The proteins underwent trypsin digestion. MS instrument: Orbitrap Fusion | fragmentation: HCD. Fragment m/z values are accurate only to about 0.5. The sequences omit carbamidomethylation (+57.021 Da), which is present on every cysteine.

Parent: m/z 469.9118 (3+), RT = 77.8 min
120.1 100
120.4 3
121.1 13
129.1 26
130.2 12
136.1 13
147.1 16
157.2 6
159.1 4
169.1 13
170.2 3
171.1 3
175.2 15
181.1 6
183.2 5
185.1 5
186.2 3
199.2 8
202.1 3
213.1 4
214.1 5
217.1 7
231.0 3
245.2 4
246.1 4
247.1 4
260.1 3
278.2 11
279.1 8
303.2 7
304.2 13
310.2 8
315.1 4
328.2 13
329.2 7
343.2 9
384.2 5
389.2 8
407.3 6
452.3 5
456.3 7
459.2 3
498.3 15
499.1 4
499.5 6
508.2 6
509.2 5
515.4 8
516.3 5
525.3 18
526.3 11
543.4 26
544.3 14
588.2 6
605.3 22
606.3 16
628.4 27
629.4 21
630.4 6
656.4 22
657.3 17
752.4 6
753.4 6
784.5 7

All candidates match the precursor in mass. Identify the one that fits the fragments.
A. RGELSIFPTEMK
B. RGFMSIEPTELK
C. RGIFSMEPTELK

Option A.

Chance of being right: 0.99
Assignments: imm. F (120.1); a1 or y1-H2O (129.1); y1 (147.1); b2 (214.1); y2-H2O (260.1); y2 (278.2); b3 (343.2); y3-H2O (389.2); y3 (407.3); b4 (456.3); y4 (508.2); b5-H2O (525.3); b5 (543.4); y5 (605.3); b6 (656.4); y6 (752.4)